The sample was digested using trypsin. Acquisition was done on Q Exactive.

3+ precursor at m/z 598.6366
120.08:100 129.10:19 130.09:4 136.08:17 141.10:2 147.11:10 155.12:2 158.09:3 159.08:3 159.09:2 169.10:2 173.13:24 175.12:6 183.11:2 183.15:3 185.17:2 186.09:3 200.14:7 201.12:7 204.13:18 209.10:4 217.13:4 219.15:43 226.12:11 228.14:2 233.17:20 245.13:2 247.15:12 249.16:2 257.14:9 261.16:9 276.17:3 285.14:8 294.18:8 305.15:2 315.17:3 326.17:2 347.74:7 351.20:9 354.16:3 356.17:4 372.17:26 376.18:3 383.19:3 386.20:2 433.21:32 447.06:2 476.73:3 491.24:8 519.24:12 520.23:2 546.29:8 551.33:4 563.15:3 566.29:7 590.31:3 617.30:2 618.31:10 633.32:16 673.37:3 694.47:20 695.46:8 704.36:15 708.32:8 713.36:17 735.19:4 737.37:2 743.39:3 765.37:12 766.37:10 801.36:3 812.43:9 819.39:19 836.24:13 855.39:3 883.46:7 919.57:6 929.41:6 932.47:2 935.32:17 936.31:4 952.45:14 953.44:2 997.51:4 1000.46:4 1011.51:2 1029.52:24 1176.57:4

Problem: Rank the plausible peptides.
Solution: KM[Oxidation]PWLAVPFTDSETR (near certain, 98%)

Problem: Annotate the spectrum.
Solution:
175.12,y1
276.17,y2
708.32,y6
855.39,y7
952.45,y8
476.73,y8^2+
618.31,y11^2+
743.39,b6
158.09,y1-NH3
120.08,imm. F
159.09,imm. W

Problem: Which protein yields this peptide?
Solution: Probable nucleoredoxin 1 (At1g60420, O80763), residues 98 to 112; number of other genes with the same peptide: 3.

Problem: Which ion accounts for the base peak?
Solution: The peak at m/z 120.08 comes from imm. F, that is, the immonium ion of phenylalanine.